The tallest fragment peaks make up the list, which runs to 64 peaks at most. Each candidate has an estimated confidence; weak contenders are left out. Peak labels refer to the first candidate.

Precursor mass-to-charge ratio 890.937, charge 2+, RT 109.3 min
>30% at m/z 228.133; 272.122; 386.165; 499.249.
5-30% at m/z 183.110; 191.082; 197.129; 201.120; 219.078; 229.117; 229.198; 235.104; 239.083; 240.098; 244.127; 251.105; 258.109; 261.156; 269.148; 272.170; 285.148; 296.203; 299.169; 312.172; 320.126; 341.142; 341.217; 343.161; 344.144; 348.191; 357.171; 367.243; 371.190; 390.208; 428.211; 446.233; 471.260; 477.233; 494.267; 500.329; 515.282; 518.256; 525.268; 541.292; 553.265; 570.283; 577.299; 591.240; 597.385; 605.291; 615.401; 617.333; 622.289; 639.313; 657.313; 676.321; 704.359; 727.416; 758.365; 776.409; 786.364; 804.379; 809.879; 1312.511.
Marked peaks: 386.165 [b3], 499.249 [b4], 272.122 [b2], 320.126 [y3-H2O], 477.233 [internal-SFIE], 244.127 [a2], 570.283 [b5], 786.364 [b7-H2O], 428.211 [internal-EQVA], 639.313 [b6-H2O], 657.313 [b6], 518.256 [internal-FIEQ], 348.191 [internal-SFI], 299.169 [internal-NLA], 371.190 [internal-IEQ], 553.265 [b5-NH3], 251.105 [y2], 804.379 [b7], 341.217 [internal-INL]
Peptide call: (+43.01)-DINLASFIEQVAVSMT - 40%

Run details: The material is from Rattus norvegicus. Conditions of this sample: strain: Sprague-Dawley; material: liver tissue. The digest was prepared with trypsin. The instrument was impact II.